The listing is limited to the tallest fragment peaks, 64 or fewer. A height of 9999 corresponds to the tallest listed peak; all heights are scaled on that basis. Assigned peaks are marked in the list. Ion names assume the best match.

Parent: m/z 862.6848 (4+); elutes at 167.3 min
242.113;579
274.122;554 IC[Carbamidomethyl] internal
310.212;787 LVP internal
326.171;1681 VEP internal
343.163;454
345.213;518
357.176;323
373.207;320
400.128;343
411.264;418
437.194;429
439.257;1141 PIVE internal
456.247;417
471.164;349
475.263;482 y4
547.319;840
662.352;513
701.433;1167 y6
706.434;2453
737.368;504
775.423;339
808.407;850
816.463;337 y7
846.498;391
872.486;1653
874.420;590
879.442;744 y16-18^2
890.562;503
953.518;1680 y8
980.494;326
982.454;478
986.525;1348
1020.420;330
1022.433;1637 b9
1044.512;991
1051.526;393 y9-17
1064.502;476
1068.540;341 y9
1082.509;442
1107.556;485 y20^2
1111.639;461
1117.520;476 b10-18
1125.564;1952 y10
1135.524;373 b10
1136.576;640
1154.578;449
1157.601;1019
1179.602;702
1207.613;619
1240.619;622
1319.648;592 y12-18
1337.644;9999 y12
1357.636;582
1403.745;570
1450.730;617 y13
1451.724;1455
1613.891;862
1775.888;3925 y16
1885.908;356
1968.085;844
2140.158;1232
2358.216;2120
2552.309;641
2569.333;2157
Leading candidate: YASIC[Carbamidomethyl]QQNGLVPIVEPEVLPDGDHDLLTAQR
Certainty: good
Error: -1.1 ppm
Cleavages seen: 12 of 30
Measured neutral mass: 3446.710 Da

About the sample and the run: The origin of the sample is Schistosoma mansoni. Sample conditions: material: male posterior third (back end); time: adult, 45 days after mouse infection; sex: male. Protease: trypsin.